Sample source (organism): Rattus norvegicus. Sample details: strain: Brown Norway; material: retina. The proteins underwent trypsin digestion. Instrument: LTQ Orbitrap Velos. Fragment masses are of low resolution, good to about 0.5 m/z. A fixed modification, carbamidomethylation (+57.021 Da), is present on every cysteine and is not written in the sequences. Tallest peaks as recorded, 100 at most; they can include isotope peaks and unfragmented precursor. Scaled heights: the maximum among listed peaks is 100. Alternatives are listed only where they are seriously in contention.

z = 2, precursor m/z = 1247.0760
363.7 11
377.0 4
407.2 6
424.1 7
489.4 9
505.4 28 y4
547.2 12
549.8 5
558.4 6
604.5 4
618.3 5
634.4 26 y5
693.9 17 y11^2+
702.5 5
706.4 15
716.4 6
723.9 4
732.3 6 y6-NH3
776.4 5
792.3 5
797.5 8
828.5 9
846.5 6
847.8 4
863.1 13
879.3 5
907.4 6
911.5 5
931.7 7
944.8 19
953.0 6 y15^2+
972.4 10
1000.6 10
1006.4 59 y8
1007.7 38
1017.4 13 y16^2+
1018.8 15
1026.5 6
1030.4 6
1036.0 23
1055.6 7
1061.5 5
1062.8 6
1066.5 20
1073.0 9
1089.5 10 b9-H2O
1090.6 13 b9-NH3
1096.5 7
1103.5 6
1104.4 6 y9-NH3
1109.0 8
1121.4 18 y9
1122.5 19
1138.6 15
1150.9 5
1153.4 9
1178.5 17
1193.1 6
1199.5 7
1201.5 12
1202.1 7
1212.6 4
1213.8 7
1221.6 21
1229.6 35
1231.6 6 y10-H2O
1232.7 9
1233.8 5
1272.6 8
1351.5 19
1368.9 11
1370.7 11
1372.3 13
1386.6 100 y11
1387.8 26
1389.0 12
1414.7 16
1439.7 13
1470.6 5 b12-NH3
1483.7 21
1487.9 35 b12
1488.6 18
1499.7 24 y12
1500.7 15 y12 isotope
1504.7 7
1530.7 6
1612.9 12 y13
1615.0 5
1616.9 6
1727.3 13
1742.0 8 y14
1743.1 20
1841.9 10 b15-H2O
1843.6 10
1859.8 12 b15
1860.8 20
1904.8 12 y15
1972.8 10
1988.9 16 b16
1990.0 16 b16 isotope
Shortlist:
* MSIQEYELIHQDKEDEGCLR, probability 99%
Elemental formula: C104H165N29O38S2
Calculated mass: 2492.1312 Da
Share of listed intensity explained: 37%
Cleavages seen: 10 of 19
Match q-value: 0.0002
Protein: Phosducin (Pdc, P20942)
Neutral mass: 2492.137 Da
Order taken from the database: M1-Q4, H10-Q11, K13-D15, G17-R20